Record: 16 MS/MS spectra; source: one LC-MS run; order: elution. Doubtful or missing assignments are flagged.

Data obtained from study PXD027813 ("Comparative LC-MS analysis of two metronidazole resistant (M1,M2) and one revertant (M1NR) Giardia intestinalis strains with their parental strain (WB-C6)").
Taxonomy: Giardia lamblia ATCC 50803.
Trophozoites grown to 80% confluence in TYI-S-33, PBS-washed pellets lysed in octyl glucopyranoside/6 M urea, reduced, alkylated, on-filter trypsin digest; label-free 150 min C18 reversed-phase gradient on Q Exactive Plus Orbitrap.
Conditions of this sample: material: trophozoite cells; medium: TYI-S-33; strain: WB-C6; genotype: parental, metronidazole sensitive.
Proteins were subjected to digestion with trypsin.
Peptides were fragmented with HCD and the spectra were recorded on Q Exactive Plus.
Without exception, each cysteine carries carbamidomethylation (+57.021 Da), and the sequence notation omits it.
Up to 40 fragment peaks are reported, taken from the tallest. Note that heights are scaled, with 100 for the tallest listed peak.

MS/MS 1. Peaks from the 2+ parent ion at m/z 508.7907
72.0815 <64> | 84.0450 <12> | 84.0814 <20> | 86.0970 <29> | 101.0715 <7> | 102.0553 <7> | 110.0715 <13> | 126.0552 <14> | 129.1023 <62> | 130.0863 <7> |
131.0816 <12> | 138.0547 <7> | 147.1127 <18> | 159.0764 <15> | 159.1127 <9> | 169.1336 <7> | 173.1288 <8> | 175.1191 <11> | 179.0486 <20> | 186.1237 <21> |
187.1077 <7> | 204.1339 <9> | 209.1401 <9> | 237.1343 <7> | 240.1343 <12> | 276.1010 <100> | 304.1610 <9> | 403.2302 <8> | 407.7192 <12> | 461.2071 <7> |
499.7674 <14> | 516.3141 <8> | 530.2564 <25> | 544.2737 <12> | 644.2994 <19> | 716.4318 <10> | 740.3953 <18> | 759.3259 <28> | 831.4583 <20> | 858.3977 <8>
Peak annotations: {"immonium Q-17": 84.05, "immonium K-17": 84.08, "immonium L/I": 86.10, "immonium Q": 101.07, "y_1-18": 129.10, "y_1-17": 130.09, "y_1": 147.11, "b_2": 186.12, "y_2-17": 187.11, "y_2": 204.13, "y_4": 403.23, "y_8-17^2": 407.72, "y_5": 516.31, "y_7": 716.43, "y_8": 831.46}
Plausible peptides:
1) GKDSLLAQGK, probability 99%
Calculated monoisotopic mass: 1015.5662 Da
Cleavages seen: 6 of 9
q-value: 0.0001
Measured neutral mass: 1015.567 Da

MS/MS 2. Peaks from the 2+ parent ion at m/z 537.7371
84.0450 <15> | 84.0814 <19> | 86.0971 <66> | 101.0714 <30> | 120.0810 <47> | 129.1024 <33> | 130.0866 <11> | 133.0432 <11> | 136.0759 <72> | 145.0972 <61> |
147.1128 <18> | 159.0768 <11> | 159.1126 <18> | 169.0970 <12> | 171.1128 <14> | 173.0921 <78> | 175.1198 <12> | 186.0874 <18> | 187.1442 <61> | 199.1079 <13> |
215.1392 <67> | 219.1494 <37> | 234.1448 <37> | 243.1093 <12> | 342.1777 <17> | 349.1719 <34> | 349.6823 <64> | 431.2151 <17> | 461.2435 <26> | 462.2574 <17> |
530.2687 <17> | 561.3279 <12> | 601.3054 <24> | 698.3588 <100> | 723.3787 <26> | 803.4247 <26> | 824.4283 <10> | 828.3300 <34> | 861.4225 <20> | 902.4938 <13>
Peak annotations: {"immonium E-18": 84.05, "immonium F": 120.08, "immonium C(cam)": 133.04, "immonium Y": 136.08, "y_1": 175.12, "a_2": 219.15, "y_6": 828.33}
Plausible peptides:
1) FVSNCEYR, probability 90%
Calculated monoisotopic mass: 1073.4600 Da
Cleavages seen: 2 of 7
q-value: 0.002
Measured neutral mass: 1073.460 Da
Another precursor seems to contribute: TLYPAGSNPR/2 at m/z 538.28, with b_2 215.14, y_5 530.27, y_6 601.31, y_7 698.36, y_8 861.42

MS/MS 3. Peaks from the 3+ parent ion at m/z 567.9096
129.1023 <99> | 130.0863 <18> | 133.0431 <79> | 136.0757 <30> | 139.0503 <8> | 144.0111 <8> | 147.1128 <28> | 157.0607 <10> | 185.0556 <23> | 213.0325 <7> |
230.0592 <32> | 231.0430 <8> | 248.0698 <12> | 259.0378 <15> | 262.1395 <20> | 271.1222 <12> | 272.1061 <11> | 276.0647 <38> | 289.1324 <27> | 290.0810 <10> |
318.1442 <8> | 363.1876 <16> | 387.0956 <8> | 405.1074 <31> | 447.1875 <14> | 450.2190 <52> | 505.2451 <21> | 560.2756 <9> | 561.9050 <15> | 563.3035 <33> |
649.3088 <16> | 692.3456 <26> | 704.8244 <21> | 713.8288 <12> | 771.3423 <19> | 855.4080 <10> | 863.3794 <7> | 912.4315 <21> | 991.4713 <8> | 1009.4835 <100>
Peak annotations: {"y_1-18": 129.10, "y_1-17": 130.09, "a_1": 133.04, "immonium Y": 136.08, "y_1": 147.11, "a_2": 248.07, "y_2": 262.14, "b_2": 276.06, "internal-CK": 289.13, "internal-EC": 290.08, "internal-PGY": 318.14, "y_3": 363.19, "b_3-18": 387.10, "b_3": 405.11, "internal-PGYE": 447.19, "y_4": 450.22, "y_9^2": 505.25, "precursor-18^3": 561.91, "y_5": 563.30, "y_11^2": 649.31, "y_6": 692.35, "y_12-18^2": 704.82, "y_12^2": 713.83, "y_13^2": 771.34, "y_7": 855.41, "y_8": 912.43, "y_9-18": 991.47, "y_9": 1009.48}
Plausible peptides:
1) CDECKPGYEISTDK, probability 99%
Calculated monoisotopic mass: 1700.7022 Da
Cleavages seen: 12 of 13
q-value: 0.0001
Measured neutral mass: 1700.707 Da

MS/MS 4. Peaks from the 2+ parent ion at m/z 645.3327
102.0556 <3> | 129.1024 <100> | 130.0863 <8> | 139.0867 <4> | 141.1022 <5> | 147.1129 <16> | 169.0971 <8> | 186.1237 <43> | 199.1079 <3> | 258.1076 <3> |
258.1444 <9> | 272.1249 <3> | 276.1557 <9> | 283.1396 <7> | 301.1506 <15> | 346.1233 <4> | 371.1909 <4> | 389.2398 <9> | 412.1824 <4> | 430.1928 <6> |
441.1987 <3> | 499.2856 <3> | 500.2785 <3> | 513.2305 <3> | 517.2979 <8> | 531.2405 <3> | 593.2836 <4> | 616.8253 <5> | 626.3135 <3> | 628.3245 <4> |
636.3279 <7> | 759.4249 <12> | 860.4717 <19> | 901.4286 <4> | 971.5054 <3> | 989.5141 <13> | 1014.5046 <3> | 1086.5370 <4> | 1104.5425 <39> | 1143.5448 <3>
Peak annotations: {"immonium E": 102.06, "y_1-18": 129.10, "y_1-17": 130.09, "y_1": 147.11, "b_2-17": 169.10, "b_2": 186.12, "internal-EQ": 258.11, "y_2-18": 258.14, "y_2": 276.16, "b_3-18": 283.14, "b_3": 301.15, "internal-DET": 346.12, "internal-IEQ": 371.19, "y_3": 389.24, "b_4-18": 412.18, "b_4": 430.19, "y_4-18": 499.29, "b_5-18": 513.23, "y_4": 517.30, "b_5": 531.24, "y_10^2": 616.83, "b_6-18": 626.31, "y_5-18": 628.32, "precursor-18^2": 636.33, "y_6": 759.42, "y_7": 860.47, "b_8": 901.43, "y_8-18": 971.51, "y_8": 989.51, "b_9": 1014.50, "y_9-18": 1086.54, "y_9": 1104.54, "b_10": 1143.54}
Plausible peptides:
1) GKDETIEQLEK, probability 99%
Calculated monoisotopic mass: 1288.6511 Da
Cleavages seen: 9 of 10
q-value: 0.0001
Measured neutral mass: 1288.651 Da

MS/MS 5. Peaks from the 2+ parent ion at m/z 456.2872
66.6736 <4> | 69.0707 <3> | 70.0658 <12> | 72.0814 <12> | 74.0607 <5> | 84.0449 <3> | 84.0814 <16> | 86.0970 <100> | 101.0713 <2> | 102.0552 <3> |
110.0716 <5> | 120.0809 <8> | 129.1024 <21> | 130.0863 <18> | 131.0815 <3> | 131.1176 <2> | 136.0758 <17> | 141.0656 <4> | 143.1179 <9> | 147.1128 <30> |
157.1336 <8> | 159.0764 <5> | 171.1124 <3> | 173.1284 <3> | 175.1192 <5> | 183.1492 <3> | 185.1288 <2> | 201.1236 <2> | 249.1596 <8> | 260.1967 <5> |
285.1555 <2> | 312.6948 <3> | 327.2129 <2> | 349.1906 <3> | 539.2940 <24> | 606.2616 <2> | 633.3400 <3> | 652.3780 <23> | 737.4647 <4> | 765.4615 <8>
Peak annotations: {"immonium P": 70.07, "immonium K-17": 84.08, "immonium L/I": 86.10, "y_1-18": 129.10, "y_1-17": 130.09, "a_2": 143.12, "y_1": 147.11, "b_2": 171.11, "y_2": 260.20, "b_3": 327.21, "b_5": 539.29, "b_6": 652.38, "a_7": 737.46, "b_7": 765.46}
Plausible peptides:
1) GIRPDIIK, probability 95%
Calculated monoisotopic mass: 910.5600 Da
Cleavages seen: 5 of 7
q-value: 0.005
Measured neutral mass: 910.560 Da

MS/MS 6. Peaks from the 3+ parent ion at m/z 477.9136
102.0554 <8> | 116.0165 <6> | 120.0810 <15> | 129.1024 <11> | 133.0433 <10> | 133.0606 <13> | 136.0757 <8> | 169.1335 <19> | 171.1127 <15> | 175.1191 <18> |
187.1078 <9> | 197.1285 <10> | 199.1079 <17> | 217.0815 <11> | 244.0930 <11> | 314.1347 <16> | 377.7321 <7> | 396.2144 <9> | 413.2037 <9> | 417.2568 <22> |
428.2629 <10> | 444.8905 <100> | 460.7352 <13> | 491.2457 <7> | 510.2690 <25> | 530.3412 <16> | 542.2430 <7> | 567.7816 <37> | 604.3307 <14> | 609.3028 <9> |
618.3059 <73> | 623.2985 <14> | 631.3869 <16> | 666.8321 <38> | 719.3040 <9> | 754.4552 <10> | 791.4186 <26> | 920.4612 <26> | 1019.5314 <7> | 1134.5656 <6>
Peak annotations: {"immonium E": 102.06, "immonium C(cam)": 133.04, "a_2": 169.13, "internal-PT-28": 171.11, "y_1": 175.12, "b_2": 197.13, "internal-PT": 199.11, "internal-TD": 217.08, "internal-PTD": 314.13, "y_6^2": 396.21, "b_4": 413.20, "y_3": 417.26, "y_11^3": 444.89, "y_7^2": 460.74, "y_8^2": 510.27, "y_4": 530.34, "internal-PTDVE": 542.24, "y_9^2": 567.78, "y_10-18^2": 609.30, "y_10^2": 618.31, "b_6-18": 623.30, "y_5": 631.39, "y_11^2": 666.83, "y_6": 791.42, "y_7": 920.46, "y_8": 1019.53, "y_9": 1134.57}
Plausible peptides:
1) VPTDVECTINKR, probability 99%
Calculated monoisotopic mass: 1430.7188 Da
Cleavages seen: 10 of 11
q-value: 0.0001
Measured neutral mass: 1430.719 Da

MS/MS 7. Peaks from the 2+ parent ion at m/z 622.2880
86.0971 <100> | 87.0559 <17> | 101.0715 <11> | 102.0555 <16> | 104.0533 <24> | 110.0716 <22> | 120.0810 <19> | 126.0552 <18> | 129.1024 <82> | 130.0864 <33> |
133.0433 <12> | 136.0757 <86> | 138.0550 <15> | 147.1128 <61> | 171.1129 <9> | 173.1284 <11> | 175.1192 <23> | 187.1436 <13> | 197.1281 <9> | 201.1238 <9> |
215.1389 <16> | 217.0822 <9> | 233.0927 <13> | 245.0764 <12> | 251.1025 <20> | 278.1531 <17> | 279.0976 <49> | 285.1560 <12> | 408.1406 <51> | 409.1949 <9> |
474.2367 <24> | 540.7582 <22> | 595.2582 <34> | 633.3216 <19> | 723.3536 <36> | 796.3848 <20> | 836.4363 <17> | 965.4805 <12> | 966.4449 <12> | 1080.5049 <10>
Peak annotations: {"immonium L/I": 86.10, "immonium E": 102.06, "immonium M": 104.05, "y_1-18": 129.10, "y_1-17": 130.09, "immonium Y": 136.08, "y_1": 147.11, "internal-DE-28": 217.08, "internal-DE": 245.08, "a_2": 251.10, "y_2": 278.15, "b_2": 279.10, "b_3": 408.14, "y_3": 409.19, "y_8-18^2": 474.24, "y_9^2": 540.76, "y_5": 595.26, "y_6": 723.35, "y_7": 836.44, "y_8": 965.48, "y_9": 1080.50}
Plausible peptides:
1) YDEIKGEMMK, probability 99%
Calculated monoisotopic mass: 1242.5624 Da
Cleavages seen: 8 of 9
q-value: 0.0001
Measured neutral mass: 1242.561 Da

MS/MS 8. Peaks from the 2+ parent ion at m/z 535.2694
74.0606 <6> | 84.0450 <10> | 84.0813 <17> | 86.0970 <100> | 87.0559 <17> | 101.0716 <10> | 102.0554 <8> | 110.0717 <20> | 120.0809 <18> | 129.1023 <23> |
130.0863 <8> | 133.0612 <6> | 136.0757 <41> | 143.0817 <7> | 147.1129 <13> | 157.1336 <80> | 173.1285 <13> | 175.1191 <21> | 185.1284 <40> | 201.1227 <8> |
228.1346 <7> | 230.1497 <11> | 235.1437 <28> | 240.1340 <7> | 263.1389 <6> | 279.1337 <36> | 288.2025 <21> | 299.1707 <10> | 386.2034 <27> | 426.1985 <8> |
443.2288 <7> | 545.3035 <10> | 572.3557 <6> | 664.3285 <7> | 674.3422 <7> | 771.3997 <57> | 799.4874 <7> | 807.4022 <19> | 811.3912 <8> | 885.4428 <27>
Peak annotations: {"immonium T": 74.06, "immonium E-18": 84.05, "immonium E": 102.06, "immonium F": 120.08, "immonium Y": 136.08, "y_1": 175.12, "a_2": 235.14, "b_2": 263.14, "y_7": 807.40}
Plausible peptides:
1) YVTTGPEFR, probability 90%
Calculated monoisotopic mass: 1068.5240 Da
Cleavages seen: 2 of 8
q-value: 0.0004
Measured neutral mass: 1068.524 Da

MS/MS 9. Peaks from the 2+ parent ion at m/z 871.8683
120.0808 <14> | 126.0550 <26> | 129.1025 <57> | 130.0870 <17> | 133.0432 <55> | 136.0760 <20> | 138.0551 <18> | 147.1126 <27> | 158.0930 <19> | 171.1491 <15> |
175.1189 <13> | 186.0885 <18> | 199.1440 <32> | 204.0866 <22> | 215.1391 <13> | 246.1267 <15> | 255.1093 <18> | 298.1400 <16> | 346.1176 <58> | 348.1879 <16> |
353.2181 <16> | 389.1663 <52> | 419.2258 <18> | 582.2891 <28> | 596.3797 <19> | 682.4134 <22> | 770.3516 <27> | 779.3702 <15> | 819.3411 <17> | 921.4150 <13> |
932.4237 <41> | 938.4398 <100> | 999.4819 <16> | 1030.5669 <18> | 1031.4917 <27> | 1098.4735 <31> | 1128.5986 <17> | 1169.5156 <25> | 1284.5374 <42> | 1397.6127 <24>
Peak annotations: {"y_1-18": 129.10, "y_1-17": 130.09, "immonium C(cam)": 133.04, "immonium Y": 136.08, "y_1": 147.11, "a_2": 158.09, "b_2": 186.09, "b_3": 346.12, "y_3": 348.19, "y_4": 419.23, "y_5": 582.29, "y_7": 770.35, "y_9-17": 921.42, "y_9": 938.44, "y_10": 1098.47, "y_11": 1169.52, "y_12": 1284.54, "y_13": 1397.61}
Plausible peptides:
1) NACLDACPAGMYANSK, probability 99%
Calculated monoisotopic mass: 1741.7222 Da
Cleavages seen: 11 of 15
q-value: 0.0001
Measured neutral mass: 1741.722 Da

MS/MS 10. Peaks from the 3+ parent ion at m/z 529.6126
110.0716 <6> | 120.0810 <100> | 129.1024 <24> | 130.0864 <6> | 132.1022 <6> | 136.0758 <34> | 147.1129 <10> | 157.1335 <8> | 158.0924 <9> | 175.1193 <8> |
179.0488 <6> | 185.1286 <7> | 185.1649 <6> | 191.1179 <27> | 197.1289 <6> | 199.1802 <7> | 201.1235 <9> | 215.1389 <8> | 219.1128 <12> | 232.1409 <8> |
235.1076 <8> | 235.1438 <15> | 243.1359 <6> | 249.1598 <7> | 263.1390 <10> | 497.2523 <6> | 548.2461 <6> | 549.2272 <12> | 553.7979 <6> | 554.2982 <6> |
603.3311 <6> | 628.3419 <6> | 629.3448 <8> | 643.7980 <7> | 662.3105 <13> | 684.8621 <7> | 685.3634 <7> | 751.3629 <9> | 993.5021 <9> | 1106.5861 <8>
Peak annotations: {"immonium F": 120.08, "y_1-18": 129.10, "y_1-17": 130.09, "immonium Y": 136.08, "y_1": 147.11, "a_2": 191.12, "b_2": 219.11, "internal-AY": 235.11, "internal-YV-28": 235.14, "internal-YV": 263.14, "y_8^2": 497.25, "y_9^2": 553.80, "y_9^2 13C": 554.30, "y_10^2": 603.33, "y_11^2": 684.86, "y_11^2 13C": 685.36, "y_6": 751.36, "y_8": 993.50, "y_9": 1106.59}
Plausible peptides:
1) FAYVINKDVENFK, probability 99%
Calculated monoisotopic mass: 1585.8140 Da
Cleavages seen: 6 of 12
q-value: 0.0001
Measured neutral mass: 1585.816 Da

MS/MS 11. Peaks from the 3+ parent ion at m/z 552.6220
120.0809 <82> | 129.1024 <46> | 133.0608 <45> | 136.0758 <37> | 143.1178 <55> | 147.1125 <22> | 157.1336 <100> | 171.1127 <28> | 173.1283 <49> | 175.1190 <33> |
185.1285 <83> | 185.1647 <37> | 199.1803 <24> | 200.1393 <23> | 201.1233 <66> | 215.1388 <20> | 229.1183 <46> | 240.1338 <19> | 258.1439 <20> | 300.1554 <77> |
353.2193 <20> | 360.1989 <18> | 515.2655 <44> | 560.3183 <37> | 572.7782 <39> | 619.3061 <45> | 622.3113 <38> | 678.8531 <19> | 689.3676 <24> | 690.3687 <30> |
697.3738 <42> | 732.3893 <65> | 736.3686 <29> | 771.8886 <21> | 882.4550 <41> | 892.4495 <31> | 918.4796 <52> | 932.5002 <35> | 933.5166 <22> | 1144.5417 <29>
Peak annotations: {"immonium F": 120.08, "a_2": 157.13, "internal-TV-28": 173.13, "y_1": 175.12, "b_2": 185.13, "internal-TV": 201.12, "internal-DL": 229.12, "b_3": 300.16, "y_3": 360.20, "y_9^2": 515.27, "y_5": 560.32, "y_10^2": 572.78, "y_11^2": 622.31, "y_12^2": 678.85, "y_6": 697.37, "y_13^2": 736.37, "y_14^2": 771.89, "y_8": 882.46, "y_10": 1144.54}
Plausible peptides:
1) IADLVDFGQHTVQGR, probability 99%
Calculated monoisotopic mass: 1654.8427 Da
Cleavages seen: 11 of 14
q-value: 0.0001
Measured neutral mass: 1654.844 Da

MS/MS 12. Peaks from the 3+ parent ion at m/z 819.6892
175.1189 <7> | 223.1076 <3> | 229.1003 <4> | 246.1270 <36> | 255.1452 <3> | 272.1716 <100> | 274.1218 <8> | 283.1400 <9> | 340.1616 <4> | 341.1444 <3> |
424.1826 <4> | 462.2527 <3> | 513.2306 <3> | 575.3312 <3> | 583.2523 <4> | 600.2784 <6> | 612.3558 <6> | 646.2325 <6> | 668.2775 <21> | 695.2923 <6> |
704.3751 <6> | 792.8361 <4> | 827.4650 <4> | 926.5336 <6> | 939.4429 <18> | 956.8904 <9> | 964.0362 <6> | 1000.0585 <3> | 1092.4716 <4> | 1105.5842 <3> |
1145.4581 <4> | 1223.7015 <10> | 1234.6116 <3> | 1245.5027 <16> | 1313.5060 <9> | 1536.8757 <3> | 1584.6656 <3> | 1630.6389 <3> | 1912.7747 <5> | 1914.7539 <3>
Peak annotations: {"y_1": 175.12, "a_2": 246.13, "y_2-17": 255.15, "y_2": 272.17, "b_2": 274.12, "internal-PGQ": 283.14, "internal-PGQG": 340.16, "internal-PGQGPY": 600.28, "internal-PCICD": 646.23, "internal-PGFHND": 668.28, "y_13^2": 792.84, "y_8": 939.44, "y_19^2": 1092.47, "y_13": 1584.67}
Plausible peptides:
1) CLPGQGPYPCICDPGFHNDPR, probability 90%
Calculated monoisotopic mass: 2456.0460 Da
Cleavages seen: 5 of 20
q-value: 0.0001
Measured neutral mass: 2456.046 Da

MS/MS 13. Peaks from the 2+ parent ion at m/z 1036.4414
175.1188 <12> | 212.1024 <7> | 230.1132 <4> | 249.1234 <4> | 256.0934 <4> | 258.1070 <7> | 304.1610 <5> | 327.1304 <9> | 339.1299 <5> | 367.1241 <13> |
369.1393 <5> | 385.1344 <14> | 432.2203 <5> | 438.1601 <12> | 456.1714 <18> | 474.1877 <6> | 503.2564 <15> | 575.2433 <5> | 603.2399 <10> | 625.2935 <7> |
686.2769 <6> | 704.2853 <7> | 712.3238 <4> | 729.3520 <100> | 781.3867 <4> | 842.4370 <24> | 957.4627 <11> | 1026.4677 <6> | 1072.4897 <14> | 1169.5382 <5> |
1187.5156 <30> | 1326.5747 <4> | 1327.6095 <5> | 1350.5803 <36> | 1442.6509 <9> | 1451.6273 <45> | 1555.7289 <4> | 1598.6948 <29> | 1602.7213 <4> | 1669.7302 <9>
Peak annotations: {"y_1": 175.12, "internal-GTA-18": 212.10, "internal-GTA": 230.11, "internal-FT": 249.12, "internal-QE": 258.11, "y_2": 304.16, "b_4-18": 385.13, "y_3": 432.22, "b_5-18": 456.17, "b_5": 474.19, "y_4": 503.26, "b_6-18": 603.24, "b_7-18": 704.29, "y_6-17": 712.32, "y_6": 729.35, "y_7": 842.44, "y_8": 957.46, "y_9": 1072.49, "y_10": 1187.52, "y_11": 1350.58, "y_12": 1451.63, "y_13": 1598.69, "y_14": 1669.73}
Plausible peptides:
1) EDGTAFTYDDDIPEAQER, probability 99%
Calculated monoisotopic mass: 2070.8654 Da
Cleavages seen: 13 of 17
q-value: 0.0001
Measured neutral mass: 2070.868 Da

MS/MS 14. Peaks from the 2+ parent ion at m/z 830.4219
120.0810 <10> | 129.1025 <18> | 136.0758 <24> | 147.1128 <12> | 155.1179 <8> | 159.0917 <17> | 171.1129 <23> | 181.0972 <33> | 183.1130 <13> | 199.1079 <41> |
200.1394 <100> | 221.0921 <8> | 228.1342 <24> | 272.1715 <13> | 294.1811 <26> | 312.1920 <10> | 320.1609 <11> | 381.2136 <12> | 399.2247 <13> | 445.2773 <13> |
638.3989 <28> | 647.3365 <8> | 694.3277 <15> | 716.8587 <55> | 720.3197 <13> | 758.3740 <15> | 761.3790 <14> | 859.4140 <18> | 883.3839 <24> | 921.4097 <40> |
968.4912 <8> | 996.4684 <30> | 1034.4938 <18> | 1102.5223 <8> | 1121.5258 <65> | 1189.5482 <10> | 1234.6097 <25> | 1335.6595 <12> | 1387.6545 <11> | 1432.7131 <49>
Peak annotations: {"immonium Y": 136.08}
Plausible peptides:
1) ELYAQIQDVNVPDR, probability 60%
2) other, probability 40%
Measured neutral mass: 1658.829 Da

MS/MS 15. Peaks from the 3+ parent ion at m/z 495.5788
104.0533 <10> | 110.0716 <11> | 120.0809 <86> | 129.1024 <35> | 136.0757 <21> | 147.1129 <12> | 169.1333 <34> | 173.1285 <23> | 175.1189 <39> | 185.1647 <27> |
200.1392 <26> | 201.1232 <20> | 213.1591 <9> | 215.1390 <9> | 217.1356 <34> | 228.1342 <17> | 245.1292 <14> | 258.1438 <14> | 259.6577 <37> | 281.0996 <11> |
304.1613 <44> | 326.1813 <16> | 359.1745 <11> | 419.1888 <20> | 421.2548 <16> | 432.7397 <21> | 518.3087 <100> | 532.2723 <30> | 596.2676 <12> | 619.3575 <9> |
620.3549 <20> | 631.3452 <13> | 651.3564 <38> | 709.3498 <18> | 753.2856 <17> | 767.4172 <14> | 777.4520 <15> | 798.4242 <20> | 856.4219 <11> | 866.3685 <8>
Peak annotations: {"immonium F": 120.08, "y_1": 175.12, "y_4^2": 259.66, "y_3": 421.25, "y_4": 518.31, "y_5": 619.36, "b_6": 753.29, "b_7": 866.37}
Plausible peptides:
1) SKCDFDLTPFVR, probability 90%
Calculated monoisotopic mass: 1483.7129 Da
Cleavages seen: 5 of 11
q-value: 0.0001
Measured neutral mass: 1483.715 Da

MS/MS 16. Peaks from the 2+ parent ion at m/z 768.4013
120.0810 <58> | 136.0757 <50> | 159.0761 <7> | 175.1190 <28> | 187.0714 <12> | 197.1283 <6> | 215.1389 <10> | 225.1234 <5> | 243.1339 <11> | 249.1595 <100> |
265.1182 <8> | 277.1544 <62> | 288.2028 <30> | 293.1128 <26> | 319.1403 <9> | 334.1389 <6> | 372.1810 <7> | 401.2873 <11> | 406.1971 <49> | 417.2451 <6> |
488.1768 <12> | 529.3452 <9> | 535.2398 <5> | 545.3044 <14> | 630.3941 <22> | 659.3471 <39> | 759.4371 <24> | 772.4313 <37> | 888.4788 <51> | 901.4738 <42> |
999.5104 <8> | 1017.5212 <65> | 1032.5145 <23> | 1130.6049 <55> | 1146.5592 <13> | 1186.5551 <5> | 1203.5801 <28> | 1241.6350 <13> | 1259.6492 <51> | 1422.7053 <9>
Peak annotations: {"immonium Y": 136.08, "y_1": 175.12, "internal-EL-28": 215.14, "internal-EL-18": 225.12, "internal-EL": 243.13, "a_2": 249.16, "internal-YE-28": 265.12, "b_2": 277.15, "y_2": 288.20, "internal-YE": 293.11, "y_3": 401.29, "b_3": 406.20, "y_4": 529.35, "internal-YELE": 535.24, "y_5": 630.39, "y_6": 759.44, "y_7": 888.48, "y_8-18": 999.51, "y_8": 1017.52, "y_9": 1130.60, "y_10-18": 1241.64, "y_10": 1259.65, "y_11": 1422.71}
Plausible peptides:
1) IYELEEETQILR, probability 99%
Calculated monoisotopic mass: 1534.7879 Da
Cleavages seen: 11 of 11
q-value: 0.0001
Measured neutral mass: 1534.788 Da